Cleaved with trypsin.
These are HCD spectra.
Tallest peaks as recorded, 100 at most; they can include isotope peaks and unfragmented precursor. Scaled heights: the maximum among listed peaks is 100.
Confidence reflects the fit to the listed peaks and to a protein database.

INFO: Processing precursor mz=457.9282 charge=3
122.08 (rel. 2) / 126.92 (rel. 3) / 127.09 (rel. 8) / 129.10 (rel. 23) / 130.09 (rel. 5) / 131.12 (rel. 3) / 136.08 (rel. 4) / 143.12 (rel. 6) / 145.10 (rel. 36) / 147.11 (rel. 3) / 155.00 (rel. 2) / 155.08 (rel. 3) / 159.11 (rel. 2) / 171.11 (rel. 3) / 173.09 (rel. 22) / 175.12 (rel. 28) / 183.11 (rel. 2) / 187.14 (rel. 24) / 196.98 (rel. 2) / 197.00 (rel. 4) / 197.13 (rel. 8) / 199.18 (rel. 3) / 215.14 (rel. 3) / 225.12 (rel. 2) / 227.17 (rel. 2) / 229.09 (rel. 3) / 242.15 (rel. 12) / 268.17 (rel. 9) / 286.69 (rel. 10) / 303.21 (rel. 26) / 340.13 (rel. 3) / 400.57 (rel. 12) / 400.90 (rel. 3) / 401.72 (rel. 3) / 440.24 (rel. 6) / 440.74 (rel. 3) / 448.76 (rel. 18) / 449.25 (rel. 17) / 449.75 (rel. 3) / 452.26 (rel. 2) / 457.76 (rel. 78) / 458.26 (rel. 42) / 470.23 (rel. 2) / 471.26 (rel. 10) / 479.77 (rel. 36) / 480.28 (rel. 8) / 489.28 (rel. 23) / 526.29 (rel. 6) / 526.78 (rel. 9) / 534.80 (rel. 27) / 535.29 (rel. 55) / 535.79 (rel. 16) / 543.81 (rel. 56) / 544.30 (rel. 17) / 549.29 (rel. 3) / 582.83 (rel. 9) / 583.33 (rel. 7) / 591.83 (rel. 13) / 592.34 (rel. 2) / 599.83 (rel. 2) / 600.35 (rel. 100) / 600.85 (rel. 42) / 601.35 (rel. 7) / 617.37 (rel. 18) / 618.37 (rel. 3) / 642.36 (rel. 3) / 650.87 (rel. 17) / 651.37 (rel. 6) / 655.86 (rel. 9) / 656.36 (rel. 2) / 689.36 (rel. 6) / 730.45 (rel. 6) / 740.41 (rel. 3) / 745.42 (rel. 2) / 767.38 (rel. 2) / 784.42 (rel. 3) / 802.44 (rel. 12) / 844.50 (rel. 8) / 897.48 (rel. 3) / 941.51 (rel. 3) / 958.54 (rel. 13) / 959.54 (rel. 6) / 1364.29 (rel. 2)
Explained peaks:
  145.10 a2
  155.08 b2-H2O
  173.09 b2
  175.12 y1
  187.14 internal TL-CO
  197.13 internal TL-H2O
  215.14 internal TL
  229.09 internal NN
  242.15 internal LQ
  268.17 b3-H2O
  303.21 y2
  400.57 y10+++
  400.90 y10+++ iso1
  470.23 internal LQNN
  479.77 y8++
  480.28 y8++ iso1
  489.28 y4
  534.80 y9-H2O++
  543.81 y9++
  544.30 y9++ iso1
  591.83 y10-NH3++
  592.34 y10-NH3++ iso1
  600.35 y10++
  600.85 y10++ iso1
  601.35 y10++ iso2
  617.37 y5
  618.37 y5 iso1
  642.36 y11-NH3++
  650.87 y11++
  651.37 y11++ iso1
  730.45 y6
  844.50 y7
  941.51 y8-NH3
  958.54 y8
  959.54 y8 iso1
Putative IDs:
- ATLQNNLKGEKR (99%)
PTMs: none; Explained intensity: 59%; Bonds covered: 10 of 11; Measured neutral mass: 1370.763 Da; Order taken from the database: G9-E10